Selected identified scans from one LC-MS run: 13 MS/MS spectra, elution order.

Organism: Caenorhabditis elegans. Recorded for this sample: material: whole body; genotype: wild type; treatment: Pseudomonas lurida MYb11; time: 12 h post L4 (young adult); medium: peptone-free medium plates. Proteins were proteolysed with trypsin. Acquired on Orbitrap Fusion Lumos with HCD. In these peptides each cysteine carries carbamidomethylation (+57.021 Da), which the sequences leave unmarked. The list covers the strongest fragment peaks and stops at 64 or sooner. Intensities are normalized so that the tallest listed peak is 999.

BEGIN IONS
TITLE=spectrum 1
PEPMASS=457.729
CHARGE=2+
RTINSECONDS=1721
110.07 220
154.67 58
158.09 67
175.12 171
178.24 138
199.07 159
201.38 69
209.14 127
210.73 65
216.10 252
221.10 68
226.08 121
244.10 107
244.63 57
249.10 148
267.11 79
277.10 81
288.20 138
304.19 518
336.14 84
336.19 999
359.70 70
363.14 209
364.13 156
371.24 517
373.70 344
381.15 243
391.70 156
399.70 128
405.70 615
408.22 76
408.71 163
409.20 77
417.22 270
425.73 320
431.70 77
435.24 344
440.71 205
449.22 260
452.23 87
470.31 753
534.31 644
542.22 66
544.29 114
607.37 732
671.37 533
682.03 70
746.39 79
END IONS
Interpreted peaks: y1 (175.12) | y2 (288.20) | y3 (435.24) | y4 (534.31) | y5 (671.37) | y5++ (336.19) | b2 (244.10) | b3 (381.15) | y1-NH3 (158.09) | y3-CH4SO (371.24) | y4-CH4SO (470.31) | y5-CH4SO (607.37) | y5-CH4SO++ (304.19) | y6-H2O++ (391.70) | b2-H2O (226.08) | b3-H2O (363.14) | b3-NH3 (364.13) | a2 (216.10) | precursor-CH4SO++ (425.73) | precursor-NH3++ (449.22) | internal EH-H2O (249.10) | internal EH (267.11) | imm. H (110.07)
Suggested sequence: NEHVM(ox)IR
P(correct): 99%
Neutral mass: 913.443 Da

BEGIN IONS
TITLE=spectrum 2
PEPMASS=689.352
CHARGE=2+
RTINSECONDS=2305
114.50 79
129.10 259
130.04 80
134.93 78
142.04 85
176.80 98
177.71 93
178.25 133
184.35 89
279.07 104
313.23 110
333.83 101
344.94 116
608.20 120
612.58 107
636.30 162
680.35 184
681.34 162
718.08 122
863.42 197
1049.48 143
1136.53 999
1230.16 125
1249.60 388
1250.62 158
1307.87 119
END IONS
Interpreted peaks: y6 (636.30) | y8 (863.42) | y10 (1049.48) | y11 (1136.53) | y12 (1249.60) | precursor-H2O++ (680.35)
Suggested sequence: KLSGENISTSGER
P(correct): 90%
Neutral mass: 1376.689 Da

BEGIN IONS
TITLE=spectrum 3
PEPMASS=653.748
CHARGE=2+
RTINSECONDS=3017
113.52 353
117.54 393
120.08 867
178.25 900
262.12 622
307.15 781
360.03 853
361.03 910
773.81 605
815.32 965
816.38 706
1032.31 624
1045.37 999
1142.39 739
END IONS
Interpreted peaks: y2 (307.15) | y6 (815.32) | y8 (1045.37) | b2 (262.12) | b9-H2O (1142.39) | imm. F (120.08)
Suggested sequence: FNDDYDETCK
P(correct): 90%
Neutral mass: 1305.481 Da

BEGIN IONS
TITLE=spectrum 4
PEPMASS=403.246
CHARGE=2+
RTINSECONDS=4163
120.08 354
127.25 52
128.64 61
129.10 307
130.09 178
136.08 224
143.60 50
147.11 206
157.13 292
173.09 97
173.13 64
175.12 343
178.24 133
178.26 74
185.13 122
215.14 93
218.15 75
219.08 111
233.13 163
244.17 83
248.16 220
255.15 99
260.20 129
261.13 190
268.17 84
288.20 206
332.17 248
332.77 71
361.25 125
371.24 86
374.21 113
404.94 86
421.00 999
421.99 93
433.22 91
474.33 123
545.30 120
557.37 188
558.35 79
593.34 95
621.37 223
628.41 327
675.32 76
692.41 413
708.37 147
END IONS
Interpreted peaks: y1 (147.11) | y2 (248.16) | y3 (361.25) | y4 (474.33) | y5 (621.37) | y6 (692.41) | b2 (185.13) | b3 (332.17) | y1-H2O (129.10) | y1-NH3 (130.09) | y5-CH4SO (557.37) | y6-CH4SO (628.41) | b3-CH4SO (268.17) | a2 (157.13) | internal M(ox)LL (374.21)
Suggested sequence: LAM(ox)LLTK
P(correct): 99%
Neutral mass: 804.477 Da

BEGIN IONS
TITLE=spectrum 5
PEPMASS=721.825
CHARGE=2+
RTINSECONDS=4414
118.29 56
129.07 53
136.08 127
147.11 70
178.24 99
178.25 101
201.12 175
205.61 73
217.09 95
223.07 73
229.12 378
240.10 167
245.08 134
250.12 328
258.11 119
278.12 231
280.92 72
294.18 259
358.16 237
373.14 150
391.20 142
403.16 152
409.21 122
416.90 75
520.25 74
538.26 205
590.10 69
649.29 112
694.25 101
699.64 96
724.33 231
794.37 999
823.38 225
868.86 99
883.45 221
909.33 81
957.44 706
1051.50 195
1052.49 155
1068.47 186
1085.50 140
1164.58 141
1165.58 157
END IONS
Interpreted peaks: y1 (147.11) | y2 (294.18) | y3 (409.21) | y4 (538.26) | y7 (794.37) | y8 (957.44) | y9 (1085.50) | b2 (229.12) | b3 (358.16) | b5 (649.29) | y3-H2O (391.20) | y4-H2O (520.25) | y9-NH3 (1068.47) | a2 (201.12) | internal AG (129.07) | internal DE-CO (217.09) | internal EQ-H2O (240.10) | internal DE (245.08) | internal EQ (258.11) | internal DEQ (373.14) | imm. Y (136.08)
Suggested sequence: LDEQYAGQEDFK
P(correct): 99%
Neutral mass: 1441.635 Da

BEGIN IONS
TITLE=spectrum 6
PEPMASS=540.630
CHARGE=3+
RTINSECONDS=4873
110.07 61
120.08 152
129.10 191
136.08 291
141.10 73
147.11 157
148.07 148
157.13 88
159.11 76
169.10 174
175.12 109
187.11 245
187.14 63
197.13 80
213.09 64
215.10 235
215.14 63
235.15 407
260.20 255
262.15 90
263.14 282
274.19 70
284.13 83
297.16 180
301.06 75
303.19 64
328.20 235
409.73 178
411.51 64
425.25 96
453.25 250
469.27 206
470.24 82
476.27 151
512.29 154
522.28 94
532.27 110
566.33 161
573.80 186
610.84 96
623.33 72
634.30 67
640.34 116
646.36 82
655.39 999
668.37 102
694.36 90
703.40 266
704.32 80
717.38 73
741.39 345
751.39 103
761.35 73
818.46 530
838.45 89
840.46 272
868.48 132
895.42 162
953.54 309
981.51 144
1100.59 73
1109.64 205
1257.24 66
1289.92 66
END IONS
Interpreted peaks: y1 (147.11) | y2 (260.20) | y4 (512.29) | y5 (640.34) | y6 (741.39) | y7 (840.46) | y8 (953.54) | y10 (1109.64) | y13++ (703.40) | b2 (215.10) | y1-H2O (129.10) | y11-NH3++ (610.84) | y12-NH3++ (646.36) | a2 (187.11) | internal DPA (284.13) | internal PAQ (297.16) | internal PAQGV (453.25) | internal PAQGVI (566.33) | imm. H (110.07)
Suggested sequence: VDPAQGVIVTQHDIK
P(correct): 99%
Neutral mass: 1618.868 Da

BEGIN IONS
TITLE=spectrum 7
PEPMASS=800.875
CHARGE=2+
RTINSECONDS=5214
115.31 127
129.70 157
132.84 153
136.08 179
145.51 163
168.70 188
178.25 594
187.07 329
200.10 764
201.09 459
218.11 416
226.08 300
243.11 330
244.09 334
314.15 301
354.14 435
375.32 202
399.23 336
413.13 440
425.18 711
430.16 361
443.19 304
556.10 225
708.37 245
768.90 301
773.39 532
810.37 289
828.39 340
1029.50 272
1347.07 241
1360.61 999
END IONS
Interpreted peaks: y2 (218.11) | y8 (773.39) | b2 (187.07) | b4 (430.16) | b8 (828.39) | y2-H2O (200.10) | y2-NH3 (201.09) | y5-NH3 (443.19) | b4-NH3 (413.13) | b8-H2O (810.37) | internal AGN (243.11) | internal NAQ (314.15) | internal PTTV (399.23)
Suggested sequence: GENEPTTVIEAGNAQA
P(correct): 90%
Neutral mass: 1599.735 Da

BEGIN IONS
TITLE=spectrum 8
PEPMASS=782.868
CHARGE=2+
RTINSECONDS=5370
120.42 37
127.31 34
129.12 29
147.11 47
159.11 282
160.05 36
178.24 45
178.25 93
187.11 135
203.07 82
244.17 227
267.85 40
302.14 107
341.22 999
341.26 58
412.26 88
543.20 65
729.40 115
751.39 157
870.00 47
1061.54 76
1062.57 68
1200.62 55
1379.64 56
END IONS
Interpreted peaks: y1 (147.11) | y2 (244.17) | y3 (341.22) | y4 (412.26) | y7 (729.40) | y10 (1061.54) | b2 (187.11) | b3 (302.14) | b6-H2O (543.20) | a2 (159.11) | internal DS (203.07)
Suggested sequence: SVDSDGFQGM(ox)LAPPK
P(correct): 99%
Neutral mass: 1563.721 Da

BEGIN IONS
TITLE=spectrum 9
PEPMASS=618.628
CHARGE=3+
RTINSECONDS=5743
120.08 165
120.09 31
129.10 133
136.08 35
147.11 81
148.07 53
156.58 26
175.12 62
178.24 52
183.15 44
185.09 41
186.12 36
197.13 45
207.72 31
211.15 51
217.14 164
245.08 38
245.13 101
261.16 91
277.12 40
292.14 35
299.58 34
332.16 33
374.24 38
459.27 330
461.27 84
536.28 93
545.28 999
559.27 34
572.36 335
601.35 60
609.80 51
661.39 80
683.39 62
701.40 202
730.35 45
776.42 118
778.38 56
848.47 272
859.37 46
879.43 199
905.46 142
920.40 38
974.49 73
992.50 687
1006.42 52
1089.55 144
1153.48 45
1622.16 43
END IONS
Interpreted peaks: y1 (175.12) | y4 (459.27) | y5 (572.36) | y6 (701.40) | y7 (848.47) | b5 (559.27) | b7 (730.35) | b8 (859.37) | b9 (1006.42) | b10 (1153.48) | y6-H2O (683.39) | imm. F (120.08)
Suggested sequence: LKDSDGNEM(ox)FEIGNLR
P(correct): 99%
Neutral mass: 1852.862 Da

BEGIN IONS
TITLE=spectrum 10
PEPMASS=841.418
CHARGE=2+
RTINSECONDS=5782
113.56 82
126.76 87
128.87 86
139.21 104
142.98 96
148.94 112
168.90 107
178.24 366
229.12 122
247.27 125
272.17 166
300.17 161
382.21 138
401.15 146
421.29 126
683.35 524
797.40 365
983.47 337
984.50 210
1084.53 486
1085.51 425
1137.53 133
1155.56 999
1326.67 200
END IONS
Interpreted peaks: y2 (272.17) | y6 (683.35) | y7 (797.40) | y8 (983.47) | y9 (1084.53) | y10 (1155.56) | b2 (229.12) | y10-H2O (1137.53)
Suggested sequence: VEQGIATWNPAENPR
P(correct): 99%
Neutral mass: 1680.821 Da

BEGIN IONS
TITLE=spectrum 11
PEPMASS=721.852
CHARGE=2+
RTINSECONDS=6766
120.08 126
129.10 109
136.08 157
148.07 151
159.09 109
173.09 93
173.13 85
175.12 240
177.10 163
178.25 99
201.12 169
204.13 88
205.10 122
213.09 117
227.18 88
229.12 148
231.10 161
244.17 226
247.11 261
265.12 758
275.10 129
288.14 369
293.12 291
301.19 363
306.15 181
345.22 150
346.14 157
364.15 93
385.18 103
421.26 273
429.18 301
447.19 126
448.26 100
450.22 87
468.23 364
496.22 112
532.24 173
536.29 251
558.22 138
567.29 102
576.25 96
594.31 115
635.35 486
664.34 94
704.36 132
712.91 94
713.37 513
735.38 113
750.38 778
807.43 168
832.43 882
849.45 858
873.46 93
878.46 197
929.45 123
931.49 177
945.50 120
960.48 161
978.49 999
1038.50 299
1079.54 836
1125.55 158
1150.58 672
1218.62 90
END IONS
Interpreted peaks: y2 (244.17) | y3 (345.22) | y7 (807.43) | y8 (878.46) | y9 (1038.50) | b2 (205.10) | b3 (306.15) | y1-H2O (129.10) | b3-H2O (288.14) | a2 (177.10) | imm. F (120.08) | imm. Y (136.08)
Suggested sequence: GFTVCADAYLTPK
P(correct): 90%
Neutral mass: 1441.689 Da
Probably co-isolated: QPTWVPATDFPGK (2+, m/z 722.37): y2 (204.13) | y3 (301.19) | y4 (448.26) | y6 (664.34) | y8 (832.43) | y9 (931.49) | y11 (1218.62)

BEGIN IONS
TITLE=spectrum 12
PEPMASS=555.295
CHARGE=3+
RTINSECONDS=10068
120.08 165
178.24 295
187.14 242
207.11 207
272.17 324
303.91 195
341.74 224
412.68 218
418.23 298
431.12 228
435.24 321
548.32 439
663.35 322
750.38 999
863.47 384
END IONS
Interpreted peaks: y2 (272.17) | y3 (435.24) | y4 (548.32) | y5 (663.35) | y6 (750.38) | y7 (863.47) | a2 (207.11) | imm. F (120.08)
Suggested sequence: FSPLDQILSDIYPR
P(correct): 90%
Neutral mass: 1662.863 Da

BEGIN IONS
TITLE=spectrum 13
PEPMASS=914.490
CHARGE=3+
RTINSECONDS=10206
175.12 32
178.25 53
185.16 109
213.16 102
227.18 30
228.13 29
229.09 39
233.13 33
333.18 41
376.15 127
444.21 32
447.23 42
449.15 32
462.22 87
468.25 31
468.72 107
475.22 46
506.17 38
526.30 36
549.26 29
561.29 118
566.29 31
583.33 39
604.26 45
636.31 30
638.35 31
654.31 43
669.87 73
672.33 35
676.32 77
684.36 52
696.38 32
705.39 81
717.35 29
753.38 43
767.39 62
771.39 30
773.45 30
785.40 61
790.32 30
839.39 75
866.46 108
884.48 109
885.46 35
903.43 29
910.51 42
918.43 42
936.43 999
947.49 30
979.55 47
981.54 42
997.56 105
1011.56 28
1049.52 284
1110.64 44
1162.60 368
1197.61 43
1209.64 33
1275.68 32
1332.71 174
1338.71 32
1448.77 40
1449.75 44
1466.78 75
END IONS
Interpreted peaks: y3 (333.18) | y4 (462.22) | y5 (561.29) | y6 (676.32) | y7 (839.39) | y8 (936.43) | y8++ (468.72) | y9 (1049.52) | y10 (1162.60) | y11 (1275.68) | y11++ (638.35) | y12 (1332.71) | b2 (213.16) | b7 (684.36) | b8 (785.40) | b9 (884.48) | b10 (997.56) | b11 (1110.64) | b15 (1466.78) | y4-H2O (444.21) | y8-H2O (918.43) | b8-H2O (767.39) | b9-H2O (866.46) | b10-H2O (979.55) | b15-H2O (1448.77) | b15-NH3 (1449.75) | a2 (185.16) | internal LL (227.18) | internal LN (228.13) | internal NN (229.09) | internal PYD (376.15) | internal PYDV (475.22) | internal PYDVE (604.26)
Suggested sequence: LVGEDGLTVLLNNAGILLPYDVEGEK
P(correct): 99%
Neutral mass: 2740.448 Da